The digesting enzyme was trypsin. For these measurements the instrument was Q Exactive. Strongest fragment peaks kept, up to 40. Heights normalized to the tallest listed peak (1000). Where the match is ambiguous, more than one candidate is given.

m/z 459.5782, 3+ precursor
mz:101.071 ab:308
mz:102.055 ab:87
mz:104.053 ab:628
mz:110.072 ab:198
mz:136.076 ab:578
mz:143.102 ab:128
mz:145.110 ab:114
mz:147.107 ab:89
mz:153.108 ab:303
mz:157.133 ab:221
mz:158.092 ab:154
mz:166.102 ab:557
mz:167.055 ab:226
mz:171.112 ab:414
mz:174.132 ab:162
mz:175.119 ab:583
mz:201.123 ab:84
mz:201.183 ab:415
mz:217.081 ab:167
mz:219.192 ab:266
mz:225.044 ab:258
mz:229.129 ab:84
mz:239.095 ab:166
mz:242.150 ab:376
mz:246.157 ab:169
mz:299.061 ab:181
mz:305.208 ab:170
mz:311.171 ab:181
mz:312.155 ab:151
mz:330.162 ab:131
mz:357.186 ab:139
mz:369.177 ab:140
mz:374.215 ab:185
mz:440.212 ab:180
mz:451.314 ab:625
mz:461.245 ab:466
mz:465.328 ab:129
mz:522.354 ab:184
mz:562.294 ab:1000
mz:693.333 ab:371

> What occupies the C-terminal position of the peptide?
Arginine [R].

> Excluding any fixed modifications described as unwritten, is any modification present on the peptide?
No reportable modification.

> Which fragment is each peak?
101.07 Q immonium, 102.06 E immonium, 104.05 M immonium, 158.09 y1-NH3, 171.11 b2, 175.12 y1, 201.12 int IS, 217.08 int SE, 229.13 y2-NH3, 242.15 b3, 246.16 y2, 357.19 y3-NH3, 374.22 y3, 461.25 y4, 562.29 y5, 693.33 y6

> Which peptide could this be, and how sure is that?
LGAISELMTSQAR
Confidence: 99%
Close rivals: none close